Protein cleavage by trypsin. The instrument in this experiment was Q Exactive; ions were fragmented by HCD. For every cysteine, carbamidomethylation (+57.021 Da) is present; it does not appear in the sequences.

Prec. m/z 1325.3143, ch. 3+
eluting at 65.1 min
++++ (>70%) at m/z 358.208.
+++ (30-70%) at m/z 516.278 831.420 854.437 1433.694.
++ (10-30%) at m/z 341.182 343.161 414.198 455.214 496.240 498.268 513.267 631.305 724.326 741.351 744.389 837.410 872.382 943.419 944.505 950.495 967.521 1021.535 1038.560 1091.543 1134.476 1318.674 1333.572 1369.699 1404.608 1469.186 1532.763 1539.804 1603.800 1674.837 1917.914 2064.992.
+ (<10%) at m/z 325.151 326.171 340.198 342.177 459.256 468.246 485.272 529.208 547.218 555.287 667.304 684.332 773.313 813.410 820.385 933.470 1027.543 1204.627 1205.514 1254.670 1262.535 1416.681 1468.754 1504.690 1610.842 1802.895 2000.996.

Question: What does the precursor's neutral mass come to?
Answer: Evaluating 3 × (m/z − 1.00728) gives 3972.921 Da.

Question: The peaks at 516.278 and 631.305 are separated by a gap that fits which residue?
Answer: Observed 115.027, residue mass 115.027, matched to aspartate (D).

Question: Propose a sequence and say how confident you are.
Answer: AVENVNNIIAPEVEGM(ox)NVFDQAAVDNLM(ox)ISLDGTPNK 99%

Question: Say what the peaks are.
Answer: 325.15: internal-VEN-H2O, 326.17: internal-PEV, 340.20: y3-H2O, 341.18: y3-NH3, 342.18: internal-NNI, 343.16: internal-VEN, 358.21: y3, 414.20: b4, 455.21: internal-PEVE, 459.26: y4, 485.27: a5, 496.24: b5-NH3, 498.27: y5-H2O, 513.27: b5, 516.28: y5, 631.31: y6, 724.33: b7-NH3, 741.35: b7, 744.39: y7, 813.41: y8-H2O, 831.42: y8, 837.41: b8-NH3, 854.44: b8, 944.51: y9, 950.50: b9-NH3, 967.52: b9, 1021.54: b10-NH3, 1027.54: y10-CH4SO, 1038.56: b10, 1091.54: y10, 1204.63: y11, 1254.67: y12-CH4SO, 1318.67: y12, 1369.70: y13-CH4SO, 1433.69: y13, 1532.76: y14, 1539.80: y15-CH4SO, 1603.80: y15, 1610.84: y16-CH4SO, 1674.84: y16, 1802.90: y17, 1917.91: y18, 2001.00: y19-CH4SO, 2064.99: y19

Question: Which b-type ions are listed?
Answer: b4, b5, b7, b8, b9 and b10.

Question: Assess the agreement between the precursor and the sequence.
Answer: From the calculated m/z, 1325.3101, an error of +3.2 ppm follows.

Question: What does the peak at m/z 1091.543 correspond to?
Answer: m/z 1091.543 is y10: the last 10 residues (MISLDGTPNK), charge 1+.

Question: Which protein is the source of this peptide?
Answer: Enolase (eno, A3DBQ5, Acetivibrio thermocellus), residues 70 to 106.